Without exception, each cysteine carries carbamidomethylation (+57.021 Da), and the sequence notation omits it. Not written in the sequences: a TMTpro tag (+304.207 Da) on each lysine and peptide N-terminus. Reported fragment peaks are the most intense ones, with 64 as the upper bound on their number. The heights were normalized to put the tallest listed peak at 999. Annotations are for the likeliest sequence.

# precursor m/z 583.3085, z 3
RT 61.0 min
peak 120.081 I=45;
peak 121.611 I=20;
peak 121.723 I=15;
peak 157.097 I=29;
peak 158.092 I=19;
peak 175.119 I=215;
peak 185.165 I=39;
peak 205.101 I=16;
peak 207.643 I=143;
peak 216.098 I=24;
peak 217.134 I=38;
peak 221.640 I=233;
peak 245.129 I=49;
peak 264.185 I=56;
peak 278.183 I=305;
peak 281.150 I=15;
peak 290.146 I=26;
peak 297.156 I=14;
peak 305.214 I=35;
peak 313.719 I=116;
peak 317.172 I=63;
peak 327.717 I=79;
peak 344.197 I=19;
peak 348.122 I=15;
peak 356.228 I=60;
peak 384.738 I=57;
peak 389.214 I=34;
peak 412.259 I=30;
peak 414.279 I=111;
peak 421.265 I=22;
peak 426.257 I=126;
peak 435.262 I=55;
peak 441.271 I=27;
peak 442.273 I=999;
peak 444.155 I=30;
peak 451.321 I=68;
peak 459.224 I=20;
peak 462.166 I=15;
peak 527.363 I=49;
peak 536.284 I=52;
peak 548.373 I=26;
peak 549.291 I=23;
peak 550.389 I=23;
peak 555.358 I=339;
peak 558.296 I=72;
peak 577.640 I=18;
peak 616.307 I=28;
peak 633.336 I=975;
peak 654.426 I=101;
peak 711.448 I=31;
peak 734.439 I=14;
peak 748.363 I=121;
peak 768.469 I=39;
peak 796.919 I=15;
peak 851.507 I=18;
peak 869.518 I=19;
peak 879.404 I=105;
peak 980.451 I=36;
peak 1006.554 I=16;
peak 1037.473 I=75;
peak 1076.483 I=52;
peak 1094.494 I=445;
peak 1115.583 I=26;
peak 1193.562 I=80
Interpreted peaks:
b1	442.27
y5	633.34
y10	1094.49
b2	555.36
b2++	278.18
b1++	221.64
y1	175.12
b6-H2O++	426.26
y6	748.36
a1	414.28
y7	879.40
b3	654.43
y11	1193.56
b3++	327.72
y9	1037.47
b8++	558.30
y5++	317.17
b4++	356.23
b5++	384.74
b6++	435.26
y4	536.28
y10-H2O	1076.48
a2	527.36
int. PF	245.13
immonium F	120.08
b5	768.47
int. PF-CO	217.13
y8	980.45
cleaved tag	305.21
y3	389.21
b4	711.45
int. VG	157.10
y5-NH3	616.31
b8	1115.58
y2	290.15
int. GGT	216.10
b8-H2O++	549.29
int. DPFV	459.22
y1-NH3	158.09
b6	869.52
int. PFV	344.20
b6-H2O	851.51
int. TMD	348.12
Candidate: HLVGGTMDPFVDR
Confidence: very strong, 99%
Other contenders: none in contention
Mods: only the fixed ones
Chemical formula: C71[13C]7H123N19[15N]2O22S
Error: -0.6 ppm
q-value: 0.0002
Species: Mus musculus
Observed mass: 1746.904 Da
Order taken from the database: none

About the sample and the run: The sample was taken from Mus musculus. Proximity biotinylation with an Arl13b-TurboID knock-in mouse was used to map the proteome of primary cilia in brain and compare it with kidney cilia. Streptavidin-enriched biotinylated proteins from TurboID and control tissues were quantified by multiplexed TMTpro proteomics after high-pH fractionation. Sample conditions: extract: streptavidin-enriched biotinylated proteins; fraction: fraction 6. Protease used: trypsin. Fragmentation = HCD.